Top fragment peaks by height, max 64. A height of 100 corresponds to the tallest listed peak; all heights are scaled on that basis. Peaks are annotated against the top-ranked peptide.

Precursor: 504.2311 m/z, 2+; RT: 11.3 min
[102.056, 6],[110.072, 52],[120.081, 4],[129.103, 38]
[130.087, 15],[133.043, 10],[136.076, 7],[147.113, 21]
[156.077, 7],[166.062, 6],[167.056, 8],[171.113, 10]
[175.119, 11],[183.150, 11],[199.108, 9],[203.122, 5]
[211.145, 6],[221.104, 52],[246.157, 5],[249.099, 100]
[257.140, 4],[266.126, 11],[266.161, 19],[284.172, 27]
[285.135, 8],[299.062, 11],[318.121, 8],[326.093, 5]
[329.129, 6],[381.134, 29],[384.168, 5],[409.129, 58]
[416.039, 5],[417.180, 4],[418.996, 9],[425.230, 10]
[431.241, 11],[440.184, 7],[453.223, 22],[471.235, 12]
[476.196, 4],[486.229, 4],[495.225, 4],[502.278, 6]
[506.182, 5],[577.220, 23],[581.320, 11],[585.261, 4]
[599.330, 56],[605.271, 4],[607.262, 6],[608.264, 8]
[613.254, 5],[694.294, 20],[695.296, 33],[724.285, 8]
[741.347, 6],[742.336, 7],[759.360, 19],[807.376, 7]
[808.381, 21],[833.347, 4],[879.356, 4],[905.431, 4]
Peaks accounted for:
ion	m/z
immonium H	110.07
immonium F	120.08
y_1-H2O	129.10
y_1-NH3	130.09
immonium C(cam)	133.04
y_1	147.11
a_2	221.10
b_2	249.10
int FH-CO	257.14
y_2-H2O	266.16
y_2	284.17
int FH	285.14
int C[Carbamidomethyl]PA	329.13
a_3	381.13
b_3	409.13
y_3	431.24
int PAFH	453.22
int C[Carbamidomethyl]PAF	476.20
prec-H2O++	495.23
y_4	502.28
b_4	506.18
b_5	577.22
y_5	599.33
b_6	724.29
y_6-NH3	742.34
y_6	759.36
Interpretation: [Gln->pyro-Glu]-QHC[Carbamidomethyl]PAFHK (almost certain)
PTMs: cyclisation to pyroglutamate on the N-terminus and carbamidomethylation on C3
Calculated mass: 1006.4443 Da
Bonds covered: 6 of 7
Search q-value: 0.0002
Order not fixed by the main ion series: Q1-H2

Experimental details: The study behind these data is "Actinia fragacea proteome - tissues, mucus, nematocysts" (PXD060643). Material from Actinia fragacea was analysed. SDT lysis with sonication (tissues homogenised), FASP with trypsin digestion, C18 desalting; nano-LC-MS/MS on PepMap C18 column, Q Exactive HF, positive mode, data-dependent top-15 acquisition. Experimental condition: extract: SDT buffer protein extract, trypsin digest. Peptides were generated by digestion with trypsin. Precursors were fragmented using HCD; instrument: Q Exactive HF.